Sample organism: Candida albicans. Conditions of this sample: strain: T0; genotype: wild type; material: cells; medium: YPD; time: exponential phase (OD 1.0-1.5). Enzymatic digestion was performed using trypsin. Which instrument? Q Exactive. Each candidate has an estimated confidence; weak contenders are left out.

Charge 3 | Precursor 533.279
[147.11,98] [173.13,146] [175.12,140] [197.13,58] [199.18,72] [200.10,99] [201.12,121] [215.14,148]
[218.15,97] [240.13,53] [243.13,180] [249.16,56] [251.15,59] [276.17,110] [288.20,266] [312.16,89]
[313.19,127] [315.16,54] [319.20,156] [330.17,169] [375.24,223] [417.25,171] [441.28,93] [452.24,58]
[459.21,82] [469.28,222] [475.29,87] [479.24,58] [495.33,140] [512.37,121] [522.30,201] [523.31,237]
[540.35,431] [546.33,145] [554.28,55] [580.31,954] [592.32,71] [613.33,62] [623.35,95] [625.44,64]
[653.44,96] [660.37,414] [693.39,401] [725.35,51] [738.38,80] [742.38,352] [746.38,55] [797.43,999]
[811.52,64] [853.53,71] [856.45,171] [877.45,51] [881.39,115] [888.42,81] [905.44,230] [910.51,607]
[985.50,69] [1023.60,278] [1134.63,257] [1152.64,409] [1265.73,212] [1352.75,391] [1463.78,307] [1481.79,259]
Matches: {"KNQLEEYIYELR": "99%"}
Modified residues: none
Elemental formula: C72H112N18O23
Calculated mass: 1596.8148 Da
Matched intensity: 25%
Backbone bonds with an ion: 7 of 11
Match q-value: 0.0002
Species: Candida albicans
Marked peaks:
mz,ion
175.12,y1
288.20,y2
417.25,y3
580.31,y4
613.33,b5
693.39,y5
725.35,b6-NH3
742.38,b6
856.45,y6
888.42,b7-NH3
905.44,b7
985.50,y7